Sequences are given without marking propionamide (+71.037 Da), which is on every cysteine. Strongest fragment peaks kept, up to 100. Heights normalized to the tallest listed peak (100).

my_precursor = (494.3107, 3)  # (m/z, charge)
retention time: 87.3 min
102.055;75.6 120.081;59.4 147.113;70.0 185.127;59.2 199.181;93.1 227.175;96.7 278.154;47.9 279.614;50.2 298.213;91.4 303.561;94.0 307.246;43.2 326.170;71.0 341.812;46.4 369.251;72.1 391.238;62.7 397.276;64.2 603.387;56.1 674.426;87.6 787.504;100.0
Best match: ILAAPVELALVIMK
Confidence: high
Next best: none close
Monoisotopic mass: 1479.9099 Da | Mass error: +0.3 ppm | Cleavages seen: 9 of 13 | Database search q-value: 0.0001 | From protein: UDP-glucose ceramide glucosyltransferase-like 1 (UGGT1, A0AAA9TE87) | Organism: Bos taurus | Measured neutral mass: 1479.910 Da | Stretches of unproven order: P5-E7, L10-V11
Fragment matches: 147.113 [y1], 278.154 [y2], 391.238 [y3], 603.387 [y5], 674.426 [y6], 787.504 [y7], 227.175 [b2], 298.213 [b3], 369.251 [b4], 199.181 [a2], 185.127 [int. LA], 326.170 [int. PVE], 102.055 [imm. E]

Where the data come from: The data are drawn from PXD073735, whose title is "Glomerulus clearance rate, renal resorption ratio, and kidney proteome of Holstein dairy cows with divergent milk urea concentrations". The sample originates from Bos taurus. Recorded for this sample: strain: German Holstein; material: kidney cortex and medulla; medium: total mixed ration, 15% crude protein. The digestion used trypsin. Data acquired on Q Exactive HF.